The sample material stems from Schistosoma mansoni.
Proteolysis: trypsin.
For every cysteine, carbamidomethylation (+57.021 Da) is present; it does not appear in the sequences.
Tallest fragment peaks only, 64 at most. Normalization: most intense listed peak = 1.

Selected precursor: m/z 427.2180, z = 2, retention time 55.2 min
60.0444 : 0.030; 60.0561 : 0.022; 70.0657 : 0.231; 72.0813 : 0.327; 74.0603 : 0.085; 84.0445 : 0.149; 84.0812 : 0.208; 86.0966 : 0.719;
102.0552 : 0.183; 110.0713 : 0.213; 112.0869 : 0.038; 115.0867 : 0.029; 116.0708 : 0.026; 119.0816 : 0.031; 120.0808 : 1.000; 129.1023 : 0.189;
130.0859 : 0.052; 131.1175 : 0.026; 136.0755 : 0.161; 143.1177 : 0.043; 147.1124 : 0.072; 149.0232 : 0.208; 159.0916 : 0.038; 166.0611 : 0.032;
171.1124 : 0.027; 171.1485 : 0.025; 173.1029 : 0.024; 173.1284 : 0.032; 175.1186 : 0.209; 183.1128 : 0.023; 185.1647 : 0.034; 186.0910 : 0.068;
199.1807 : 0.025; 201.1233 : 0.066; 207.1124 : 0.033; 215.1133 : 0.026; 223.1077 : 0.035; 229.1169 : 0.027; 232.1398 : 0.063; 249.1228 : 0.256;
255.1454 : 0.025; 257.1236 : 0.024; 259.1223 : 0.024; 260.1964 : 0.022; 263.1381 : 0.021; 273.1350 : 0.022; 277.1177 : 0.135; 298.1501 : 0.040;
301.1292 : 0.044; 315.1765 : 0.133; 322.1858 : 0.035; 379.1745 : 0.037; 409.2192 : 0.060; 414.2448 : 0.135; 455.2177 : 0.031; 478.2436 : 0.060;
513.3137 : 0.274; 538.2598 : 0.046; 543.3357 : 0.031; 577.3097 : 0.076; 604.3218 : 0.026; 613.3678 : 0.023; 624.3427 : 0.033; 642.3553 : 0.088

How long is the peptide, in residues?
Peptide length = 7 residues.

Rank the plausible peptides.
{"FEVVM(ox)GR": 0.90}

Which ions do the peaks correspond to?
72.0813 = imm V; 84.0445 = imm E-H2O; 102.0552 = imm E; 112.0869 = imm R-NH3; 120.0808 = imm F; 175.1186 = y1; 215.1133 = y2-NH3; 232.1398 = y2; 249.1228 = a2; 277.1177 = b2; 315.1765 = y3-CH4SO; 379.1745 = y3; 414.2448 = y4-CH4SO; 478.2436 = y4; 513.3137 = y5-CH4SO; 577.3097 = y5; 642.3553 = y6-CH4SO